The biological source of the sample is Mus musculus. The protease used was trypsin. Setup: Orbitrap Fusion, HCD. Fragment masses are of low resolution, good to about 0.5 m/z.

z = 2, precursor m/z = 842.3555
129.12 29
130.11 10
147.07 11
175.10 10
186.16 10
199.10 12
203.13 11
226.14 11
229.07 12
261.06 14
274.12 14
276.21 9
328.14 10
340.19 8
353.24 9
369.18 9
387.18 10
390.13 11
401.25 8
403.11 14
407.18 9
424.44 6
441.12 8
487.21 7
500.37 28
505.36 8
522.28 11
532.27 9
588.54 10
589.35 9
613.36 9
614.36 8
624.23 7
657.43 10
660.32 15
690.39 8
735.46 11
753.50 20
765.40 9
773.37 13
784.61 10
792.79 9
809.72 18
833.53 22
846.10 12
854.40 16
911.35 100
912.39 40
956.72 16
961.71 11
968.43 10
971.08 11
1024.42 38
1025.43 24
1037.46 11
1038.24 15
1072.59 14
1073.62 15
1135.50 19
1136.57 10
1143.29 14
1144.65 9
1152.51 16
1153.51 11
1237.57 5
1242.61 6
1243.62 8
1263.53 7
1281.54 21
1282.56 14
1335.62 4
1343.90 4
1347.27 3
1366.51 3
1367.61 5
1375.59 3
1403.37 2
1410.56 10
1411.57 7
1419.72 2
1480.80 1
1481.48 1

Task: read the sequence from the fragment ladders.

The precursor's neutral mass is 1682.696 Da, given m/z 842.3555 and charge 2+.

For the y series, read from the C-terminus and start from water plus a proton (19.018):
y1 147.07: +128.05 = K/Q
y2 276.21: +129.14 = E
y3 407.18: +130.97 = M
y4 522.28: +115.10 = D
y 854.40: +332.12 = unidentified residues
y 911.35: +56.95 = G
y 1024.42: +113.07 = L/I
y 1152.51: +128.09 = K/Q
y 1281.54: +129.03 = E
y 1410.56: +129.02 = E
The last y ion falls 273.14 short of MH+, which corresponds to a gap that fits S + W (order open)

b series (read from the N-terminus; start 1.007, a proton):
b 274.12: +273.11 = a gap that fits S + W (order open)
b 403.11: +128.99 = E
b 532.27: +129.16 = E
b 660.32: +128.05 = K/Q
b 773.37: +113.05 = L/I

Putting the steps together: <273.11>EE(K/Q)LG<332.12>DME(K/Q). This is not a full sequence. L = Leu or Ile.

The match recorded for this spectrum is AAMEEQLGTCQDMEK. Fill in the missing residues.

- AAM: calculated 273.115, observed 273.11
- TCQ: calculated 332.115, observed 332.12
Total: 1682.695 Da calculated, 1682.696 Da from the precursor.

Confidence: very high, 99%
Annotated peaks: 129.12 y(1)-H2O+ | 147.07 y(1)+ | 274.12 b(3)+ | 276.21 y(2)+ | 390.13 y(3)-NH3+ | 403.11 b(4)+ | 407.18 y(3)+ | 522.28 y(4)+ | 532.27 b(5)+ | 660.32 b(6)+ | 773.37 b(7)+ | 833.53 parent-H2O++ | 854.40 y(7)+ | 911.35 y(8)+ | 912.39 y(8)+ 13C | 1024.42 y(9)+ | 1025.43 y(9)+ 13C | 1135.50 y(10)-NH3+ | 1136.57 y(10)-NH3+ 13C | 1152.51 y(10)+ | 1153.51 y(10)+ 13C | 1263.53 y(11)-H2O+ | 1281.54 y(11)+ | 1282.56 y(11)+ 13C | 1410.56 y(12)+ | 1411.57 y(12)+ 13C